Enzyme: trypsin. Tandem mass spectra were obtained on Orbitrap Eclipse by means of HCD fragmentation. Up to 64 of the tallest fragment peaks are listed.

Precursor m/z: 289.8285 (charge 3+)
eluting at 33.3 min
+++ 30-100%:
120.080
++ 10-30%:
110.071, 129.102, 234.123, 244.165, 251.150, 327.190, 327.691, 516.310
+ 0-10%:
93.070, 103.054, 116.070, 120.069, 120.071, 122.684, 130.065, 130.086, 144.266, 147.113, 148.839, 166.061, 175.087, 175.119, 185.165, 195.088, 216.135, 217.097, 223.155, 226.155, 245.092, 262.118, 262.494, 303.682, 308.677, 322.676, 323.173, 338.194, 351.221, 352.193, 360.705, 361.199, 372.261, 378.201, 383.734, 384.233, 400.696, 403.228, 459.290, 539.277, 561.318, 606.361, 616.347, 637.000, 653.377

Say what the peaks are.
- imm. F, 120.080
- y1-H2O+, 129.102
- y1-NH3+, 130.086
- y1+, 147.113
- SK internal, 216.135
- y2-H2O+, 226.155
- a2+, 234.123
- y2+, 244.165
- b2-NH3+, 245.092
- b2+, 262.118
- y5++, 303.682
- y6-NH3++, 352.193
- y6++, 360.705
- y3+, 372.261
- y4+, 459.290
- y5+, 606.361

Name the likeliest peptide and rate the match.
FNFSKPK (99%)

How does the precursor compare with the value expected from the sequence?
The calculated m/z equals 289.8290; accordingly, the error equals -1.6 ppm.

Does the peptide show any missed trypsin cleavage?
The peptide contains none.

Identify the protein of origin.
Neuroblast differentiation-associated protein AHNAK isoform X20 (Ahnak, A0A9J7GVT0), residues 5385 to 5391; it is shared, with other genes numbering 1.

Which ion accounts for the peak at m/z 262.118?
mz=262.118; ion=b2+; description=the first 2 residues (FN), charge 1+